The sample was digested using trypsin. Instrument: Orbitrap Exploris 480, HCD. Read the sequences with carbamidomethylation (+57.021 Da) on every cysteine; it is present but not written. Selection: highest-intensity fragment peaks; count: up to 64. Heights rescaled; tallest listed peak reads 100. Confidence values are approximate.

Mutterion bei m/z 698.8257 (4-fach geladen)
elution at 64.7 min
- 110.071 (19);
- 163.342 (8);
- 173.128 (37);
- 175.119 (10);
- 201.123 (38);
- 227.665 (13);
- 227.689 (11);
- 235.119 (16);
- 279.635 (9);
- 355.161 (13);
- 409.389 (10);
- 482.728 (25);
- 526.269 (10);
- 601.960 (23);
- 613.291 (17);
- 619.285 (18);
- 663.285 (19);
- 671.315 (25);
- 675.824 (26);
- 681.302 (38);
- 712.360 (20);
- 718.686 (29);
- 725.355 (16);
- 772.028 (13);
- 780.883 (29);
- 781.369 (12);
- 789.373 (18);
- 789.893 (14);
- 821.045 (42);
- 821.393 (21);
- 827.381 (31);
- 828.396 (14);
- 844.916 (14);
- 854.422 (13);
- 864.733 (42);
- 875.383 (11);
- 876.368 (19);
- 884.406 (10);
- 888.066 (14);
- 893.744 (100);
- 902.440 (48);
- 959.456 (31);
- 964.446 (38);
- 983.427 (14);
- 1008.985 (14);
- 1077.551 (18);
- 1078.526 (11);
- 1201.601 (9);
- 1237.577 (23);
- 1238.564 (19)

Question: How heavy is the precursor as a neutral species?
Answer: 2791.274 Da. Working: subtract the proton mass 1.00728 from the m/z, then multiply by 4.

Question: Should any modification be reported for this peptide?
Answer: No reportable modification.

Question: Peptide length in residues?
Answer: It contains 23 residues.

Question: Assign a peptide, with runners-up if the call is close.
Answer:
  ISMFCHVNPEQVICIHDVSSTYR 99%

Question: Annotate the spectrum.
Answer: 110.071 (Imm-H); 173.128 (a2); 175.119 (y1); 201.123 (b2); 355.161 (internal PEQ); 482.728 (y8^2); 526.269 (y4); 601.960 (y15^3); 613.291 (y5); 619.285 (y10^2); 663.285 (b11-18^2); 675.824 (y11^2); 712.360 (y6); 718.686 (y18^3); 725.355 (y12^2); 772.028 (y19^3); 780.883 (y13-17^2); 821.045 (y20^3); 827.381 (y7); 844.916 (y14-18^2); 864.733 (y21^3); 875.383 (b7); 893.744 (y22^3); 902.440 (y15^2); 959.456 (y16^2); 964.446 (y8); 1008.985 (y17^2); 1077.551 (y9); 1237.577 (y10)

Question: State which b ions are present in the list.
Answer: b2 and b7.

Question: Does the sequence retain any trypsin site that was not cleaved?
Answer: It has none.